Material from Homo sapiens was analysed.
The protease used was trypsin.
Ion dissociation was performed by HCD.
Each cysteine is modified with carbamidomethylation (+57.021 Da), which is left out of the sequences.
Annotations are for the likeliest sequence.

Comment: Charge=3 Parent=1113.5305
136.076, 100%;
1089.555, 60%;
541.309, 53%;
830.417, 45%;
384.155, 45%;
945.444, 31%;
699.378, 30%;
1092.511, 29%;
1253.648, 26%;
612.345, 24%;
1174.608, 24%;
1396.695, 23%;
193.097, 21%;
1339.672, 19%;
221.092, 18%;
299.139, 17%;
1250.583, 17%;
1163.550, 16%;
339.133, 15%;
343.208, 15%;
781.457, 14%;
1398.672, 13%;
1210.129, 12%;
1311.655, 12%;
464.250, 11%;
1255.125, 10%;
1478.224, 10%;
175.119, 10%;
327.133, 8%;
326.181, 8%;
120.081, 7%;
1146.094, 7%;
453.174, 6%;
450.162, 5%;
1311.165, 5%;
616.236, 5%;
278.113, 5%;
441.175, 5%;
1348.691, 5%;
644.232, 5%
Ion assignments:
- y(1), 175.119
- y(3), 343.208
- y(5), 541.309
- y(6), 612.345
- y(7), 699.378
- y(8), 830.417
- y(9), 945.444
- y(10), 1092.511
- y(11), 1163.550
- y(12), 1250.583
- y(20)++, 1089.555
- y(21)++, 1146.094
- y(22)++, 1174.608
- y(23)++, 1210.129
- y(24)++, 1253.648
- y(25)++, 1311.165
- y(26)++, 1339.672
- y(27)++, 1396.695
- y(28)++, 1478.224
- b(2), 221.092
- b(3), 384.155
- y(3)-NH3, 326.181
- b(5)-NH3, 644.232
- a(2), 193.097
- int(YN), 278.113
- int(YY-CO), 299.139
- int(YY), 327.133
- int(YYN), 441.175
- int(YNGD), 450.162
- F immonium, 120.081
- Y immonium, 136.076
- y(25)++ M+1, 1311.655
Peptide matches:
1) GYYYNGDSAGLPARLTLEFSAFDMSAPTPAR: secure
Modifications: none | Molecular formula: C150H220N38O47S | Mass error: -0.5 ppm | Explained intensity: 90% | Bonds covered: 20 of 30 | Taxon: Homo sapiens